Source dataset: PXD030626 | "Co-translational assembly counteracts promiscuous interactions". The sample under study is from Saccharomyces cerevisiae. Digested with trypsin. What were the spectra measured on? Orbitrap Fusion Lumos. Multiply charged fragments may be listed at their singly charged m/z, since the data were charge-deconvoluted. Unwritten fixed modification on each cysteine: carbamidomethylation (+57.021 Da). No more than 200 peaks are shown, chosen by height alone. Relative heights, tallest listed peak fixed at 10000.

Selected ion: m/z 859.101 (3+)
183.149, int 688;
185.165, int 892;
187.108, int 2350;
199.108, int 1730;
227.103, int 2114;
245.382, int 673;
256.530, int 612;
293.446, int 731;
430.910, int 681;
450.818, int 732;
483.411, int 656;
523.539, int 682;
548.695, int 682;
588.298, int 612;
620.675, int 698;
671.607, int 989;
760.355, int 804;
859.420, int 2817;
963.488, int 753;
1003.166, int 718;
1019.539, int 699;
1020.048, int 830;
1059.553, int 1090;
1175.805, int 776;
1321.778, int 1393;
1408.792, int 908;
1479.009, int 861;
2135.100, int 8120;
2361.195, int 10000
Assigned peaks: 1321.778 y12 | 2135.100 y19 | 2361.195 y21 | 187.108 a2 | 199.108 internal PE-CO | 227.103 internal PE
Hits:
1. DVPEPITEFTSPPLDGLLLENIK with a calcium ion in place of two protons (+37.947 Da); the site is not settled (0.40)
Observed mass: 2574.281 Da